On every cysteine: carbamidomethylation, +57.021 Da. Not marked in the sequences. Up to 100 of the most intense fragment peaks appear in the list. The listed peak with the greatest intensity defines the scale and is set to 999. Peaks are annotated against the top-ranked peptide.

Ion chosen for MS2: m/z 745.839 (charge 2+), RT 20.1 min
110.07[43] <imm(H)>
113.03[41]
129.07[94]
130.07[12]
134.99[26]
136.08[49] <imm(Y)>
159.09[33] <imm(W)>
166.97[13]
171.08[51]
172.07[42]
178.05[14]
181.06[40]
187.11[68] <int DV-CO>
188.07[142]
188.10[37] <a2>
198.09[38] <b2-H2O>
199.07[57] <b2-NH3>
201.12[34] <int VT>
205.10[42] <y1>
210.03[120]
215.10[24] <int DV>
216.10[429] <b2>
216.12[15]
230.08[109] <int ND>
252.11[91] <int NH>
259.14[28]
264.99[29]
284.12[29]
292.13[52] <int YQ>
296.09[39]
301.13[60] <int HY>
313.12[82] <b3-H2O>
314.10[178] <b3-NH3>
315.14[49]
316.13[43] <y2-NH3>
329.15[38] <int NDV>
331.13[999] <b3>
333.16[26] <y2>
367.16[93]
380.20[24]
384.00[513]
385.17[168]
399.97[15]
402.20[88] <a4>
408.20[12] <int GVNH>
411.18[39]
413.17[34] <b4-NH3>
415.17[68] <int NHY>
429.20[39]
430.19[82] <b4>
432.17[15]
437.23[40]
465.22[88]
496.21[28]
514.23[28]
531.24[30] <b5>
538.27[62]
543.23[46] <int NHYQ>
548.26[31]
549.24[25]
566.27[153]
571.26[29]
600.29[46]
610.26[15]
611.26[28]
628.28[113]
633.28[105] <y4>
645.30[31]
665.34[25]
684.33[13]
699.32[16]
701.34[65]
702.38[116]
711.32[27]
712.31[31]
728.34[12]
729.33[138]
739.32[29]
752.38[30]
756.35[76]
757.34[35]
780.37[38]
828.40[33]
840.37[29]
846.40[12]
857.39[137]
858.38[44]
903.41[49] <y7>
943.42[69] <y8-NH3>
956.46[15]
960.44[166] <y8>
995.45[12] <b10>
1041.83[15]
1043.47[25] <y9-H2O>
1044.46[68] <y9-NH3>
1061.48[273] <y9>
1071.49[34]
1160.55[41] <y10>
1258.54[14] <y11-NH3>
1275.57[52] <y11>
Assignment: TNDVTGGVNHYQW - near certain
Theoretical neutral mass: 1489.6586 Da | Bonds covered: 9 of 12 | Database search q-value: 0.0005

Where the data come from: The digest was prepared with trypsin. Recorded with HCD fragmentation (instrument: Q Exactive HF).